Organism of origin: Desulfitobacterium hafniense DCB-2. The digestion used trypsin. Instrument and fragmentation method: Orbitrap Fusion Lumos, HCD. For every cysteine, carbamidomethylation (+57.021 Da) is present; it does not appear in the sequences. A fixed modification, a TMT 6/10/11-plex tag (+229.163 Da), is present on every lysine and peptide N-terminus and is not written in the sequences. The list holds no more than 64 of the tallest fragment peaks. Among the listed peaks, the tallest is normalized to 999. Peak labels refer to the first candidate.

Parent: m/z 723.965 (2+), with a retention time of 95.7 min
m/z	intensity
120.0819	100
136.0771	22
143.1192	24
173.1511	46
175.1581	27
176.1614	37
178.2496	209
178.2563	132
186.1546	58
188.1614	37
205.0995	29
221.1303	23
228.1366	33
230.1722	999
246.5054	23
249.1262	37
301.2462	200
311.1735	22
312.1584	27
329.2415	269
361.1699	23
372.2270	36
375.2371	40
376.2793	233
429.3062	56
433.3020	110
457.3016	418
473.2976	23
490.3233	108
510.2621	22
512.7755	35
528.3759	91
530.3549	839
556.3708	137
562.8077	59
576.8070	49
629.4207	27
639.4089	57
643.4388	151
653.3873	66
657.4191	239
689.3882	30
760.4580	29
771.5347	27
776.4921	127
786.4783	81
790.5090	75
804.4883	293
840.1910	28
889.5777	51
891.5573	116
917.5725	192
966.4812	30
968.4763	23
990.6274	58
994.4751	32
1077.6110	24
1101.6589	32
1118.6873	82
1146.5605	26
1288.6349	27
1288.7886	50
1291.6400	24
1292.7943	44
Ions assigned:
- 376.28: y1
- 433.30: y2
- 530.35: y3
- 643.44: y4
- 790.51: y5
- 891.56: y6
- 990.63: y7
- 1118.69: y8
- 329.24: b1
- 457.30: b2
- 556.37: b3
- 657.42: b4
- 804.49: b5
- 917.57: b6
- 1101.66: y8-NH3
- 639.41: b4-H2O
- 786.48: b5-H2O
- 301.25: a1
- 429.31: a2
- 528.38: a3
- 629.42: a4
- 776.49: a5
- 889.58: a6
- 221.13: int. TF-CO
- 228.14: int. QV
- 249.13: int. TF
- 120.08: immonium F
- 230.17: cleaved tag
Putative peptide: VQVTFLPGK
Est. probability: 99%
PTMs: only the fixed ones; Calculated mass: 1445.9012 Da; Matched intensity: 77%; Bonds covered: 8 of 8; Source protein: Ferredoxin (Dhaf_3310, B8G2H8); Residues: 2-10; Neutral mass: 1445.915 Da; Order not shown by the fragments: none